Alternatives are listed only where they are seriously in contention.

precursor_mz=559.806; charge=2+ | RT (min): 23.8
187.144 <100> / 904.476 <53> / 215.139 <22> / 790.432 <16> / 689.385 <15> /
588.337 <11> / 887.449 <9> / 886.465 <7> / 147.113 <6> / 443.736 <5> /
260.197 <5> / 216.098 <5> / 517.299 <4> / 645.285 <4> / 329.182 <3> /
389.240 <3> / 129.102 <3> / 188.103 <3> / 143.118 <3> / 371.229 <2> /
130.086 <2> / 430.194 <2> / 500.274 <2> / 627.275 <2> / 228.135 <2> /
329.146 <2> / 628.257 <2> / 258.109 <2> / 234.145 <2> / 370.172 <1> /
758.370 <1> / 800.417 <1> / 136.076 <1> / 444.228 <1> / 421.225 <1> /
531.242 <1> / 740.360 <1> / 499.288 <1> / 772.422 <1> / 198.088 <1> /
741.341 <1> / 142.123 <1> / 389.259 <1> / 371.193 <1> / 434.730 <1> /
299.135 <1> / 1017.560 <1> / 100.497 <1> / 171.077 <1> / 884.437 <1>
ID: TLNTTAQEIK
Confidence in the match: almost certain, 99%
PTMs: none | Chemical formula: C47H83N13O18 | Calculated mass: 1117.5979 Da | Bond coverage: 9 of 9 | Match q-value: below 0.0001 | Source protein: Methyl-accepting chemotaxis protein (SMUL_1608, A0AA86ANW8) | Protein positions: 184-193 | Protein's organism: Sulfurospirillum multivorans
Annotated peaks: {"129.102": "y1-H2O+", "130.086": "y1-NH3+", "147.113": "y1+", "187.144": "a2+", "188.103": "internal-NT-CO", "198.088": "internal-NT-H2O", "215.139": "b2+", "216.098": "internal-NT", "228.135": "internal-LN", "258.109": "internal-QE", "260.197": "y2+", "329.146": "internal-AQE", "329.182": "b3+", "371.193": "internal-QEI", "371.229": "y3-H2O+", "389.240": "y3+", "430.194": "internal-TAQE", "443.736": "y8-H2O++", "444.228": "y8-NH3++", "499.288": "y4-H2O+", "500.274": "y4-NH3+", "517.299": "y4+", "588.337": "y5+", "689.385": "y6+", "772.422": "y7-H2O+", "790.432": "y7+", "886.465": "y8-H2O+", "887.449": "y8-NH3+", "904.476": "y8+", "1017.560": "y9+"}

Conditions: Species in the dataset: Sulfurospirillum multivorans and Sulfurospirillum cavolei NBRC 109482. Sample conditions: material: cells; extract: crude extract, short SDS gel cleanup. The peptides result from digestion with trypsin. Which instrument and fragmentation? Orbitrap Fusion and HCD.